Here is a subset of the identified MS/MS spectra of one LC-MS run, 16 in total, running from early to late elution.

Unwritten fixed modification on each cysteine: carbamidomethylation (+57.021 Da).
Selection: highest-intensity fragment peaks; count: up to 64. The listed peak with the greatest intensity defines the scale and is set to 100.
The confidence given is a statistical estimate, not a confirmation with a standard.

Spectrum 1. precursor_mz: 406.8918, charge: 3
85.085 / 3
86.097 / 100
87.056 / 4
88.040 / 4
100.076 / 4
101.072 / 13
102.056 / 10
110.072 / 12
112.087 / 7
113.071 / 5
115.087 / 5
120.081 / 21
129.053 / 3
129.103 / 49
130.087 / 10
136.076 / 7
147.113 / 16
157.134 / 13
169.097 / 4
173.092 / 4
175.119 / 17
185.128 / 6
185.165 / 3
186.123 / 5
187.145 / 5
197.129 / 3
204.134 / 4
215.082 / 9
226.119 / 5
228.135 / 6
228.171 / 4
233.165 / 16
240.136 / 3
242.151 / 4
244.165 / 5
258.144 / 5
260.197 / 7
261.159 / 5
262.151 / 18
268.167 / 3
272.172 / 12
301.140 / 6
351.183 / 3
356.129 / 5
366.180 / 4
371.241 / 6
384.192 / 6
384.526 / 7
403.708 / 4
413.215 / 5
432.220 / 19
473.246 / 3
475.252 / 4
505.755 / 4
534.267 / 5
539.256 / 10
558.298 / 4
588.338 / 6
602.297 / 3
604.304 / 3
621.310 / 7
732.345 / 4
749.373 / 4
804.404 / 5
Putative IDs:
- ALATLQHAHEK (98%)
Peak assignments: Imm-L/I 86.097; y_1-H2O 129.103; y_1 147.113; Imm-Q 101.072; a_2 157.134; Imm-H 110.072; y_1-NH3 130.087; Imm-E 102.056; y_5 621.310; b_2 185.128; y_2-H2O 258.144; y_3 413.215; y_6-H2O^2 366.180; y_6 749.373; y_6-NH3 732.345; a_3 228.171; y_8-H2O^2 473.246

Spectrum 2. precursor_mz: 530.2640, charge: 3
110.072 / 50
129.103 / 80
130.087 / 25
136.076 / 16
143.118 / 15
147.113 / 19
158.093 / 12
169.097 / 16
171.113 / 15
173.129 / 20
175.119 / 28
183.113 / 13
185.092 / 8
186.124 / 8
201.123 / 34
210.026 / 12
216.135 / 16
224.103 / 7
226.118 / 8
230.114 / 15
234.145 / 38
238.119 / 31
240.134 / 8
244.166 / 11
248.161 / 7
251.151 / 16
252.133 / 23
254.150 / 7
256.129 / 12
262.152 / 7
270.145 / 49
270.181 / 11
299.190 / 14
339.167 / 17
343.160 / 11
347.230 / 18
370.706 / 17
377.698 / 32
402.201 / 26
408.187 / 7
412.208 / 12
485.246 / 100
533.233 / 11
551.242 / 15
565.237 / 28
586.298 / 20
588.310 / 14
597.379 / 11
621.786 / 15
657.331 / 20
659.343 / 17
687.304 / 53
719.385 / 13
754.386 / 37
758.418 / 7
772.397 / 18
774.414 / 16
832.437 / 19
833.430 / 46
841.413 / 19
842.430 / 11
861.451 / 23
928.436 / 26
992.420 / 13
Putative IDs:
- NTRAEDM[Oxidation]SAHLISK (90%)
Peak assignments: y_1-H2O 129.103; b_6 687.304; Imm-H 110.072; y_2 234.145; b_10^2 565.237; y_1-NH3 130.087; y_1 147.113; y_3 347.230; y_2-H2O 216.135; b_11^2 621.786; y_5^2 299.190; b_9 992.420; y_5 597.379

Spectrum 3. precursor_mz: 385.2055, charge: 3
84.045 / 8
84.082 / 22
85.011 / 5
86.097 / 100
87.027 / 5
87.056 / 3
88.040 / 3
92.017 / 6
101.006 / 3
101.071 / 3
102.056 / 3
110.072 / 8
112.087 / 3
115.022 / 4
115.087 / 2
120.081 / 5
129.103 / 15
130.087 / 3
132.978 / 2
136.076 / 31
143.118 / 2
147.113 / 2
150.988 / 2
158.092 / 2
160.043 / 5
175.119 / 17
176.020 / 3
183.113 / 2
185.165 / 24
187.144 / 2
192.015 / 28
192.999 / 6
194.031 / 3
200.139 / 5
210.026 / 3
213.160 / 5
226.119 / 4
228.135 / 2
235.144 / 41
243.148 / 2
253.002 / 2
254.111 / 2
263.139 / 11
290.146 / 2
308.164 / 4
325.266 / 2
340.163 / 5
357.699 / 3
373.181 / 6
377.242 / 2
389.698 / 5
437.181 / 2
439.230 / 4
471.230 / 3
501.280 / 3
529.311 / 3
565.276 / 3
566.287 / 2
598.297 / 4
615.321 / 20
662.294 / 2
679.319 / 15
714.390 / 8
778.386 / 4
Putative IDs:
- LVYVNKM[Oxidation]DR (99%)
Peak assignments: Imm-L/I 86.097; internal-VY-CO 235.144; Imm-Y 136.076; a_2 185.165; Imm-K-NH3 84.082; y_5-CH4SO 615.321; y_1 175.119; y_5 679.319; internal-VY 263.139; y_6-CH4SO 714.390; y_3-CH4SO 373.181; b_2 213.160; y_5^2 340.163; y_6^2 389.698; y_7-CH4SO^2 439.230; y_6 778.386; y_5-CH4SO^2 308.164; Imm-N 87.056; Imm-R-NH3 112.087; y_4 565.276; y_7^2 471.230; y_6-CH4SO^2 357.699; Imm-D 88.040; y_4-CH4SO 501.280; y_3 437.181; internal-NK 243.148; y_2 290.146; y_5-NH3 662.294; y_1-NH3 158.092

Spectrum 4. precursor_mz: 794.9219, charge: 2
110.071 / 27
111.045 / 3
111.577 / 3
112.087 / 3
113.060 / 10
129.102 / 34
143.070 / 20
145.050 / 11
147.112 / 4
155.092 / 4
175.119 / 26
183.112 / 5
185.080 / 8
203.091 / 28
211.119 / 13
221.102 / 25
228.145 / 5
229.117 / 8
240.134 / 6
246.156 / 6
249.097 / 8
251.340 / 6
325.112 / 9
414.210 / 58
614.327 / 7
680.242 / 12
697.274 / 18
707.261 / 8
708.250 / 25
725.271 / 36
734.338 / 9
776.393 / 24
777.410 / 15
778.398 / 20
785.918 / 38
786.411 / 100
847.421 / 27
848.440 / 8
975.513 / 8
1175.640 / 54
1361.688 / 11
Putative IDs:
- ARADSLKAGSEGLSAR (90%)
Peak assignments: p-NH3^2 786.411; b_4 414.210; y_12 1175.640; p-H2O^2 785.918; y_9 847.421; y_1 175.119; y_8 776.393; b_2-NH3 211.119; y_14 1361.688; y_10 975.513; b_6 614.327; y_2 246.156; b_2 228.145; Imm-R-NH3 112.087

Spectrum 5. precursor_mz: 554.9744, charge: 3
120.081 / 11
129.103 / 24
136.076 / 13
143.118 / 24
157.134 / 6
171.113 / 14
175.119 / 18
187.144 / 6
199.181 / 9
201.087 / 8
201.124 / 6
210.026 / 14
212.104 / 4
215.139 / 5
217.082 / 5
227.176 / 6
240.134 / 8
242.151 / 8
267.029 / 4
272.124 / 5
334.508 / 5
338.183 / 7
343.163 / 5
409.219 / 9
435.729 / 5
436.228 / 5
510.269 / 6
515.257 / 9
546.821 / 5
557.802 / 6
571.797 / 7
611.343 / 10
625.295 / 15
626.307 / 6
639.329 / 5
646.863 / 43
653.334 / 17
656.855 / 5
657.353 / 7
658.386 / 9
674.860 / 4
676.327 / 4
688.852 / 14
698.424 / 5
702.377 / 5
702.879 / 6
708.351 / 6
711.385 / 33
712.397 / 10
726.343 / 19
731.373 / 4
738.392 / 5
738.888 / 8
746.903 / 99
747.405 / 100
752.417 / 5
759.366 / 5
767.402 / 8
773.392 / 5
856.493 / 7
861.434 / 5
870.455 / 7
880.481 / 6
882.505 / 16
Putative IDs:
- AVAEAEAIRVAQHAAR (90%)
Peak assignments: y_14^2 iso1 747.405; y_14^2 746.903; y_12^2 646.863; y_13^2 711.385; a_2 143.118; y_1 175.119; b_2 171.113; y_11^2 611.343; y_14-NH3^2 iso1 738.888; b_3 242.151; y_13-H2O^2 iso1 702.879; y_13-H2O^2 702.377; y_14-NH3^2 738.392; y_10^2 546.821; internal-AEA 272.124; internal-VAQH 436.228; y_7 752.417
Probable co-eluting peptide: KRHEM[Oxidation]PPHIYAITDTAYR, 4+, precursor 554.53. Ions: y_2 338.183; y_3 409.219; y_4 510.269; y_5 625.295; y_6 726.343

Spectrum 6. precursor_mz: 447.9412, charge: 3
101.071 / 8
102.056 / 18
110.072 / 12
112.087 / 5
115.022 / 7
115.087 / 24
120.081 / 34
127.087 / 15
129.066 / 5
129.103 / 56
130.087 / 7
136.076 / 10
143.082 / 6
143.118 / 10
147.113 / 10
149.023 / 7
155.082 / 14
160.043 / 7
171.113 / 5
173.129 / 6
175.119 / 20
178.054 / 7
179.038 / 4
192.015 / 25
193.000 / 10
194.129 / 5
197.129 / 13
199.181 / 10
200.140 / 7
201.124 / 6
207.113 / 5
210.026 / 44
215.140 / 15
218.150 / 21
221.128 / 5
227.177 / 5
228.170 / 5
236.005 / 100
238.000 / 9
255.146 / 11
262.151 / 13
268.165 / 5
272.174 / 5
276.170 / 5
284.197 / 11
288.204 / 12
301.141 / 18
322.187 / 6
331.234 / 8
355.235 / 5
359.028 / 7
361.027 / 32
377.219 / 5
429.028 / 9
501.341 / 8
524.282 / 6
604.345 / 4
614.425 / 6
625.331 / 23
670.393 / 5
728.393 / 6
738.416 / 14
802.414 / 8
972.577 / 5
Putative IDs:
- AAVKAGTELGLIAK (90%)
Peak assignments: y_1-H2O 129.103; a_2 115.087; y_2 218.150; Imm-E 102.056; y_1 147.113; y_3 331.234; y_5 501.341; y_1-NH3 130.087; y_2-H2O 200.140; y_2-NH3 201.124; y_6 614.425; b_2 143.082; b_8 728.393; y_10 972.577

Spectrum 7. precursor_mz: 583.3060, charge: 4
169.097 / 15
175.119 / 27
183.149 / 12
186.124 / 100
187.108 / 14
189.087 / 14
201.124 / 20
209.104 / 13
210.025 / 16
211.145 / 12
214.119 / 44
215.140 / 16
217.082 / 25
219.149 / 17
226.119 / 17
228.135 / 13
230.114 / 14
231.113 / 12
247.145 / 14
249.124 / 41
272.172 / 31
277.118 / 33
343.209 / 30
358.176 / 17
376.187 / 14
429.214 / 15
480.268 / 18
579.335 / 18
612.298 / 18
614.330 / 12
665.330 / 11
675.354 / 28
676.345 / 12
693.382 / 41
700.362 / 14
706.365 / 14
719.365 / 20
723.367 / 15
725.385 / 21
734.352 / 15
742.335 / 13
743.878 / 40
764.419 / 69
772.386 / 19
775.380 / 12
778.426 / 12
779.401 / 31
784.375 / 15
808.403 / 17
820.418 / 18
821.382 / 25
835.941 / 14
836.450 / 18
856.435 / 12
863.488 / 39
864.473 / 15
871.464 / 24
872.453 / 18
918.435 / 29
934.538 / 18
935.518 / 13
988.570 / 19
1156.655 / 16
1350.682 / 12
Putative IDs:
- GVEFVALAHNDDKAVANVHAPR (99%)
Peak assignments: y_7 764.419; y_6 693.382; y_8 863.488; y_2 272.172; y_3 343.209; y_1 175.119; y_20^3 725.385; b_21^3 719.365; y_14^2 772.386; y_4 480.268; y_9 934.538; y_5 579.335; internal-VEF-H2O 358.176; internal-VEF 376.187; y_6-NH3 676.345; b_15-NH3^2 775.380

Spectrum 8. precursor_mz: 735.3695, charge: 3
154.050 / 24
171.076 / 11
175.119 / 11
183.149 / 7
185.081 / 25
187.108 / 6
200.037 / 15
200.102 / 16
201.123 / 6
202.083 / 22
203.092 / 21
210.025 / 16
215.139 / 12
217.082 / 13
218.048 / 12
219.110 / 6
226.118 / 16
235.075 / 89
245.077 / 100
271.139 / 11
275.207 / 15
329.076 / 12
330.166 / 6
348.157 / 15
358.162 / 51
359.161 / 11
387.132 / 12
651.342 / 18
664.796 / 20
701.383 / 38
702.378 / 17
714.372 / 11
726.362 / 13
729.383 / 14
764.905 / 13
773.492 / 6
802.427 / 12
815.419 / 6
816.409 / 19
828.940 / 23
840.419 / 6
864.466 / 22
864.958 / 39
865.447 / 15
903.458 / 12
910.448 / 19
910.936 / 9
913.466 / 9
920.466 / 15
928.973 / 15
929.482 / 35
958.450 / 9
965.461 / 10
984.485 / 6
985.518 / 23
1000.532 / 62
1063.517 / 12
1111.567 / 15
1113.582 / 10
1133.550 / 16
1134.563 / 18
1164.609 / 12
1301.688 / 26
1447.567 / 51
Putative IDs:
- SM[Oxidation]IEAGAAGVHFEDQLASVKK (99%)
Peak assignments: b_2 235.075; y_9-NH3 1000.532; y_11 1301.688; y_19^2 985.518; y_16^2 828.940; y_17^2 864.466; y_11^2 651.342; internal-AGA 200.102; b_3 348.157; y_18-NH3^2 920.466; y_2 275.207; y_18^2 928.973; y_13^2 729.383; y_14^2 764.905; y_10 1164.609; b_2-CH4SO 171.076; internal-AGAA 271.139; b_19^2 965.461; y_7 773.492

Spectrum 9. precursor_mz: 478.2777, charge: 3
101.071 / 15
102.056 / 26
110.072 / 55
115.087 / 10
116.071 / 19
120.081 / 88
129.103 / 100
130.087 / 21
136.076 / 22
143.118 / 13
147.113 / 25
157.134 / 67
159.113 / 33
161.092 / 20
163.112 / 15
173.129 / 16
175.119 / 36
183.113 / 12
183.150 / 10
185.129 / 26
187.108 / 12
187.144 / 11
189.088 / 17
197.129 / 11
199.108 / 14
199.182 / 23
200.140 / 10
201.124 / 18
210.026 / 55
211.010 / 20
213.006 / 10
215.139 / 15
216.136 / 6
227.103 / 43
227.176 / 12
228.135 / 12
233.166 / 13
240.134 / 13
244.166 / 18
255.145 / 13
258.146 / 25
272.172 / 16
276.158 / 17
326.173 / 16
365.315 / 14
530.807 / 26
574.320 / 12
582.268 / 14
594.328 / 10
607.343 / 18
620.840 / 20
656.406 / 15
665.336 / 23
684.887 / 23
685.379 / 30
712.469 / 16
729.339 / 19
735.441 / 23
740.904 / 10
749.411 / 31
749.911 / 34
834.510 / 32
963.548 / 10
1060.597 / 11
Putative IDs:
- ALTSPEVKAFIEK (90%)
Peak assignments: y_1-H2O 129.103; Imm-F 120.081; a_2 157.134; y_7 834.510; Imm-E 102.056; y_9^2 530.807; b_2 185.129; y_2-H2O 258.146; y_1 147.113; y_6 735.441; y_1-NH3 130.087; y_5 607.343; y_2 276.158; internal-PEV 326.173; y_10^2 574.320; y_9 1060.597; y_8 963.548

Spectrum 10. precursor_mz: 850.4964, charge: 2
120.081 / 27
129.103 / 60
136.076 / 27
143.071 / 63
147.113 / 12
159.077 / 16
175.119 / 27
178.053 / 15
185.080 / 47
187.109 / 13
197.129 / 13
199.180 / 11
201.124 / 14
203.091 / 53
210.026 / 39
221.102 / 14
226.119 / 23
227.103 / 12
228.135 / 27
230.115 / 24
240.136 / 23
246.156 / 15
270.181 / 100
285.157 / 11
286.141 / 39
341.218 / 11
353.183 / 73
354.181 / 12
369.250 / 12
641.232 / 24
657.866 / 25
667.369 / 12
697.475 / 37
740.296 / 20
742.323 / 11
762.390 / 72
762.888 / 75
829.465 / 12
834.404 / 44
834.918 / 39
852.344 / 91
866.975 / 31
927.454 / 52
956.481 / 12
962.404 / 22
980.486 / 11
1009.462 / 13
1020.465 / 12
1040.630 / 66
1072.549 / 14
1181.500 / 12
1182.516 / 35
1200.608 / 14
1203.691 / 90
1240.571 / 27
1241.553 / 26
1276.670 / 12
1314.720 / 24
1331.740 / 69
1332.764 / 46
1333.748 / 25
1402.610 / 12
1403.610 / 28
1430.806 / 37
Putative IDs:
- GVIVQYGGQTPLKLAR (90%)
Peak assignments: b_3 270.181; y_11 1203.691; y_12 1331.740; y_10 1040.630; a_2 129.103; y_6 697.475; y_13 1430.806; Imm-Y 136.076; y_1 175.119; y_12-NH3^2 657.866; y_12-NH3 1314.720; y_2 246.156; b_4 369.250; internal-IVQ 341.218

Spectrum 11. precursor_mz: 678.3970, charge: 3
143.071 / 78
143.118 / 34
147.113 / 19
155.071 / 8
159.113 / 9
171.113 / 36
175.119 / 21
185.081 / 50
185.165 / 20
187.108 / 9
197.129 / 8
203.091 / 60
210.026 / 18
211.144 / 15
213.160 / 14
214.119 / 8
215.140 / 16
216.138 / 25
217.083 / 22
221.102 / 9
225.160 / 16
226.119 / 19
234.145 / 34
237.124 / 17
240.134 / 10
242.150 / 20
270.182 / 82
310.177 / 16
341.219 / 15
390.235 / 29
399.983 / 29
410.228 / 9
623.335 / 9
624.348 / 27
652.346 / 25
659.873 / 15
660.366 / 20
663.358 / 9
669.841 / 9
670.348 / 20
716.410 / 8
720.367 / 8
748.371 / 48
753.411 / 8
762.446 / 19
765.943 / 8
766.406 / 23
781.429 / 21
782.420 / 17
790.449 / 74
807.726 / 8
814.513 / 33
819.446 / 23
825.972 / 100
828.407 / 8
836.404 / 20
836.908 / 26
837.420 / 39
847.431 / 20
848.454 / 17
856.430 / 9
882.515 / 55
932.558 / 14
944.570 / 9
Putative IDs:
- GIVLAGGSGTRLHPITLGVSK (90%)
Peak assignments: y_17^2 825.972; b_3 270.182; y_16^2 790.449; y_18^2 882.515; b_2 171.113; y_2 234.145; a_2 143.118; y_8 814.513; y_4 390.235; y_2-H2O 216.138; internal-LAG 242.150; y_1 147.113; internal-VLAG 341.219; y_4-NH3^2 187.108; b_16^2 765.943

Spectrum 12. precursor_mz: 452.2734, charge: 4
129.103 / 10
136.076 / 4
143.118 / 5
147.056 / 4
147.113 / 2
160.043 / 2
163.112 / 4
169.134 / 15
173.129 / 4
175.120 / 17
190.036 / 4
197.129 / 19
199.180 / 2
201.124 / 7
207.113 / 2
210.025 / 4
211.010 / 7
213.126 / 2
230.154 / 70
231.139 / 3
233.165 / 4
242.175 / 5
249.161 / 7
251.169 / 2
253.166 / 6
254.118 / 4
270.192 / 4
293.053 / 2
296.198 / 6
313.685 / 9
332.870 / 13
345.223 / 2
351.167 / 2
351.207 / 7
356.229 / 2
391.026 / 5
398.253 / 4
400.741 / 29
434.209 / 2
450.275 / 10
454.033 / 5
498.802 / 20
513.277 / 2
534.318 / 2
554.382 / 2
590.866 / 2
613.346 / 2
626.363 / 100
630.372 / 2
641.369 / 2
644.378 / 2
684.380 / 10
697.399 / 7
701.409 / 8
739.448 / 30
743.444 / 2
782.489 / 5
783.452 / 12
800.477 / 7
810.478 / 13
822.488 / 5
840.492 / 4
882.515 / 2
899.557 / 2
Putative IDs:
- IRQLDIAPVVAEAVRR (99%)
Peak assignments: b_5 626.363; b_6 739.448; y_7^2 400.741; y_9^2 498.802; internal-PV 197.129; y_1 175.120; internal-PV-CO 169.134; b_7 810.478; y_9^3 332.870; y_7-NH3 783.452; y_8^2 450.275; y_6-NH3 684.380; b_5^2 313.685; y_6 701.409; y_7 800.477; y_6^2 351.207; internal-PVV 296.198; b_2-NH3 253.166; a_7 782.489; b_3 398.253; b_2 270.192; y_5-NH3 613.346; b_12-H2O^2 644.378; y_5 630.372; y_8-NH3 882.515; y_8 899.557; y_4^2 251.169; y_10^2 534.318; internal-RQLD 513.277; y_11^2 590.866

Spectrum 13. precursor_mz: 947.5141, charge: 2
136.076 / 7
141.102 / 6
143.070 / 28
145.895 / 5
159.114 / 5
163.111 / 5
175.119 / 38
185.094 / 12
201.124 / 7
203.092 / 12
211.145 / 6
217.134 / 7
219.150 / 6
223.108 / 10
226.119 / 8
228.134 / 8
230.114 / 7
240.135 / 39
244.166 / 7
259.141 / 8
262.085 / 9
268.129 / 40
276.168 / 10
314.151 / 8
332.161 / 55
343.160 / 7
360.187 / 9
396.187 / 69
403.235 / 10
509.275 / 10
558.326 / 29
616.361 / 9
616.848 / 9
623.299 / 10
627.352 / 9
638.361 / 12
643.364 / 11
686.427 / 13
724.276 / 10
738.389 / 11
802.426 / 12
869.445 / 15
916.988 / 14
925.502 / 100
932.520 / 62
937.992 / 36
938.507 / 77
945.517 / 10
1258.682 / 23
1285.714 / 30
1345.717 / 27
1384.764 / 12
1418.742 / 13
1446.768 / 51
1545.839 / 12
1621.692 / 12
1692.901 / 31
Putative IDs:
- SPFVTSGLRFGTPAVTTR (90%)
Peak assignments: p-H2O^2 938.507; b_3 332.161; y_14-NH3 1446.768; y_1 175.119; y_16-NH3 1692.901; y_13-NH3 1345.717; y_12-NH3 1258.682; b_14 1418.742; y_15-NH3 1545.839; b_2 185.094; y_12^2 638.361; b_9 945.517; y_2 276.168; y_6-NH3 627.352; y_3-NH3 360.187; y_2-NH3 259.141; b_3-H2O 314.151

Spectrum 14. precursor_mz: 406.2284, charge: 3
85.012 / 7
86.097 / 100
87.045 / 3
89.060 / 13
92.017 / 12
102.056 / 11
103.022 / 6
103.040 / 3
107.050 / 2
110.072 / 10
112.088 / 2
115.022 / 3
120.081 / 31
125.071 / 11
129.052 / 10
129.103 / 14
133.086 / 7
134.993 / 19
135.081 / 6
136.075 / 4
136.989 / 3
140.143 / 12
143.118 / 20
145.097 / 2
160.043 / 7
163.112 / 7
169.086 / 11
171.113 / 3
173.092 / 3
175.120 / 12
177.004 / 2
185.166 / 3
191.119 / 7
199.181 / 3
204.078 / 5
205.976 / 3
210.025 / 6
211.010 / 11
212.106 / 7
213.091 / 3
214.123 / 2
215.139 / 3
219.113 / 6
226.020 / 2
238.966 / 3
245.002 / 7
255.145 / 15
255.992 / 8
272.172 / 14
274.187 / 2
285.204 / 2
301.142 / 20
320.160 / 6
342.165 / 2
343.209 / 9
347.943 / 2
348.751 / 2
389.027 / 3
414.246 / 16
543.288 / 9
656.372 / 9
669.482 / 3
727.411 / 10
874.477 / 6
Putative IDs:
- GITAFALEAAPR (99%)
Peak assignments: Imm-L/I 86.097; Imm-F 120.081; a_2 143.118; y_4 414.246; y_2-NH3 255.145; y_2 272.172; y_1 175.120; Imm-E 102.056; y_7 727.411; y_5 543.288; y_3 343.209; y_6 656.372; internal-AF-CO 191.119; internal-AF 219.113; internal-TAF 320.160; b_9 874.477; b_2 171.113; internal-TA 173.092; internal-IT 215.139; internal-TA-CO 145.097; Imm-R-NH3 112.088

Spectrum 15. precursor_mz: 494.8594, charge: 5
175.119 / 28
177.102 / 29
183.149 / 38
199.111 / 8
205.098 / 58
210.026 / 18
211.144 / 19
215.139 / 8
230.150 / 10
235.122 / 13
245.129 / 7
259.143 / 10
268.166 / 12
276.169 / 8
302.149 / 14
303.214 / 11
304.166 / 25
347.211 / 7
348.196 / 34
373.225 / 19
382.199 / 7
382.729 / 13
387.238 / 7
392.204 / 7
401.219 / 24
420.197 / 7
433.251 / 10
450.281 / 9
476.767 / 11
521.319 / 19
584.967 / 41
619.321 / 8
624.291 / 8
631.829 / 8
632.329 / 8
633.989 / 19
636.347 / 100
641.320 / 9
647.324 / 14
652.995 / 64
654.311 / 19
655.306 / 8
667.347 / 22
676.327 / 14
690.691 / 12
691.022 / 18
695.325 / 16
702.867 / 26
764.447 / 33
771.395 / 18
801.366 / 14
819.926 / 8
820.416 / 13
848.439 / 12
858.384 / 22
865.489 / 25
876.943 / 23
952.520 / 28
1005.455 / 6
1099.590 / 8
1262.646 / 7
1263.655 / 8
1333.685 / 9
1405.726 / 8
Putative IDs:
- FGVPLGFGGPHAAYFSTKDAFKR (99%)
Peak assignments: y_5 636.347; y_18^3 652.995; b_2 205.098; y_16^3 584.967; internal-PL-CO 183.149; y_6 764.447; a_2 177.102; y_1 175.119; y_8 952.520; y_12^2 702.867; y_7 865.489; b_3 304.166; b_4 401.219; y_16^2 876.943; y_11^2 667.347; y_17^3 633.989; internal-PL 211.144; a_4 373.225; y_4 521.319; y_13^2 771.395; y_19^3 iso1 691.022; y_6^2 382.729; y_15^2 848.439; internal-PLG 268.166; y_19^3 690.691; y_8^2 476.767; y_2 303.214; internal-TK 230.150; y_7^2 433.251; y_3 450.281; y_11 1333.685; y_9 1099.590; y_5-NH3 619.321; a_3 276.169; y_10^2 iso1 632.329; y_14^2 819.926; y_10^2 631.829; y_10 iso1 1263.655; y_10 1262.646

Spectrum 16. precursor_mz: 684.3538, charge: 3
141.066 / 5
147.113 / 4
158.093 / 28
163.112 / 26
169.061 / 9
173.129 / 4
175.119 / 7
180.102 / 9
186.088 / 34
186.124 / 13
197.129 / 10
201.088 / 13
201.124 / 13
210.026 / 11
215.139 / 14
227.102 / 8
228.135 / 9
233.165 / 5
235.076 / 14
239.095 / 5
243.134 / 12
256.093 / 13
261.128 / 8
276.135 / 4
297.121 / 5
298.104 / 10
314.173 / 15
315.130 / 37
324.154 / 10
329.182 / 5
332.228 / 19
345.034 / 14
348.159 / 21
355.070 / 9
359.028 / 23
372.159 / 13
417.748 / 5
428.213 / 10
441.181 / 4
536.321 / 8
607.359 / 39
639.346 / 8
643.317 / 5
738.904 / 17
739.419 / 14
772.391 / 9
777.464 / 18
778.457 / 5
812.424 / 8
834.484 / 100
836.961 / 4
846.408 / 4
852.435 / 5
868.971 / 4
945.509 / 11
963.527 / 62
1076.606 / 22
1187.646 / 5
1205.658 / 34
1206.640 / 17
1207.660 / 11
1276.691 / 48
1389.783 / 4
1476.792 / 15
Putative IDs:
- NAELM[Oxidation]SLAEIEGGIAGFGKK (99%)
Peak assignments: y_9 834.484; y_10 963.527; y_13 1276.691; y_6 607.359; b_3 315.130; b_2 186.088; y_12 1205.658; a_2 158.093; y_11 1076.606; internal-LM[Oxidation]S 348.159; y_3 332.228; y_8 777.464; y_15^2 738.904; internal-AEL 314.173; y_15 1476.792; internal-EL-CO 215.139; internal-M[Oxidation]S 235.076; internal-AE 201.088; internal-GK 186.124; internal-SL 201.124; internal-EL 243.134; y_10-H2O 945.509; b_4 428.213; b_3-NH3 298.104; b_2-NH3 169.061; internal-GGI 228.135; y_16^2 812.424; y_5 536.321; internal-LM[Oxidation] 261.128; y_12-H2O 1187.646; y_9^2 417.748; b_3-H2O 297.121; y_14 1389.783; y_17^2 868.971; y_1 147.113; b_8 846.408; internal-SL-CO 173.129; internal-AGF 276.135

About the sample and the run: The digest was prepared with trypsin. Fragmentation by HCD; spectra measured on Q Exactive HF.